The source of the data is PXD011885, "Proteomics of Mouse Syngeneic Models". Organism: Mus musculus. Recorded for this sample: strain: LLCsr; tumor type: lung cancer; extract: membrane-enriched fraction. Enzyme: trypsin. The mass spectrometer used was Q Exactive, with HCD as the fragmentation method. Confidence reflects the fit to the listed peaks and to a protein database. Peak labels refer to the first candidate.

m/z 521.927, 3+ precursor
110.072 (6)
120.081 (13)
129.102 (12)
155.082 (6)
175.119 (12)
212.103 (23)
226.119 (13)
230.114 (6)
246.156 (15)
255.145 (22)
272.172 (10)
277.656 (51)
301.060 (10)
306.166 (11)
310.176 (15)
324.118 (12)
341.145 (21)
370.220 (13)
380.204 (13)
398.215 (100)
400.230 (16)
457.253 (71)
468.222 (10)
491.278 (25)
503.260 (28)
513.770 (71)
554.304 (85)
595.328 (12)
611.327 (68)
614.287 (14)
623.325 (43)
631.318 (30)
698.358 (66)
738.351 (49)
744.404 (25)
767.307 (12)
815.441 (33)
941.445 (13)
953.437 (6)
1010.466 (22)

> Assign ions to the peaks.
175.119	y1 +R
272.172	y2 +P
400.230	y4 +GA
457.253	y5 +G
554.304	y6 +P
277.656	y6^2
611.327	y7 +G
306.166	y7^2
698.358	y8 +S
941.445	y10 +DQ
398.215	b4
623.325	b6 +PQ
738.351	b7 +D
953.437	b9 +QS
1010.466	b10 +G
255.145	y2-17
380.204	b4-18
468.222	b9-18^2
370.220	a4
595.328	a6
155.082	int(GP)
212.103	int(GPG)
226.119	int(PQ)
341.145	int(PQD)

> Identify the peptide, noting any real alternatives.
RGPSPQDQSGPGGAPR
Match probability: 99%
Could also be: none in contention

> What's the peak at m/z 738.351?
Peak m/z 738.351 -> b7: the first 7 residues (RGPSPQD), charge 1+.

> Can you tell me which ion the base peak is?
At m/z 398.215: b4, corresponding to the first 4 residues (RGPS), charge 1+.

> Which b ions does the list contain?
b4, b6, b7, b9 and b10.